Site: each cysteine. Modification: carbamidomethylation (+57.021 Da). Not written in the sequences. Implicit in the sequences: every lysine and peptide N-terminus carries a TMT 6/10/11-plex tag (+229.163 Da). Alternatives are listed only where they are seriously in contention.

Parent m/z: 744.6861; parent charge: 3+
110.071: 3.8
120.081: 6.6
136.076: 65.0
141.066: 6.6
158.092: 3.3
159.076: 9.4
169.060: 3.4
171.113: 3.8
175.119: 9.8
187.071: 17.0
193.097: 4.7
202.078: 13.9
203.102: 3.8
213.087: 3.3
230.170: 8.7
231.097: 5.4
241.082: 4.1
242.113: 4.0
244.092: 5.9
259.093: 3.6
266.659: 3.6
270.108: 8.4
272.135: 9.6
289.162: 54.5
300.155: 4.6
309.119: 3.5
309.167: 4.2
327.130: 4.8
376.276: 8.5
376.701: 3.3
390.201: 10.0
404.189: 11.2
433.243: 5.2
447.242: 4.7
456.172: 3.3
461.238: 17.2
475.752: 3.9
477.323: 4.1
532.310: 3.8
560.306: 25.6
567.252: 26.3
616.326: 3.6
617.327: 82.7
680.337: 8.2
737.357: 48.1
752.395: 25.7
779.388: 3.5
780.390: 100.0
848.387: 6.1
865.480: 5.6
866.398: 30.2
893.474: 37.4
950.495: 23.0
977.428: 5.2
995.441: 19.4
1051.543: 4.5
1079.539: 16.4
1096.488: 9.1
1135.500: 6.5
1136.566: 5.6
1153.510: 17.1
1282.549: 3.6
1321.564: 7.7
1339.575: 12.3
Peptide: CAVGYLGEGTEEGLYDNR
Match confidence: 0.99
Also possible: none in contention
Modifications: only the fixed ones; Formula: C92[13C]4H147N24[15N]O34S; Monoisotopic mass: 2231.0368 Da; Error: -0.1 ppm; Bond coverage: 17 of 17; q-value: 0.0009; Measured neutral mass: 2231.036 Da; Termini: one end was not made by the enzyme; Order taken from the database: none
Interpreted peaks: 136.076 is Y immonium, 141.066 is int GT-H2O, 158.092 is y1-NH3, 159.076 is int GT, 169.060 is int GE-H2O, 171.113 is int AV, 175.119 is y1, 187.071 is int GE, 203.102 is int TE-CO, 213.087 is int TE-H2O, 230.170 is tag ion, 231.097 is int TE, 241.082 is int EE-H2O, 244.092 is int GEG, 259.093 is int EE, 272.135 is y2-NH3, 289.162 is y2, 300.155 is int LGE, 390.201 is b1, 404.189 is y3, 433.243 is a2, 461.238 is b2, 532.310 is a3, 560.306 is b3, 567.252 is y4, 617.327 is b4, 680.337 is y5, 737.357 is y6, 752.395 is a5, 780.390 is b5, 848.387 is y7-H2O, 865.480 is a6, 866.398 is y7, 893.474 is b6, 950.495 is b7, 977.428 is y8-H2O, 995.441 is y8, 1051.543 is a8, 1079.539 is b8, 1096.488 is y9, 1135.500 is y10-H2O, 1136.566 is b9, 1153.510 is y10, 1282.549 is y11, 1321.564 is y12-H2O, 1339.575 is y12

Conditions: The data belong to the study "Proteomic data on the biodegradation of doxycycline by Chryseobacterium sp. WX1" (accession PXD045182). The sample material stems from Chryseobacterium sp. P567. Recorded for this sample: strain: WX1; material: cells; time: 24 h; medium: doxycycline degradation medium. The protease used was trypsin. Note that the data were acquired on Orbitrap Exploris 480 with HCD fragmentation.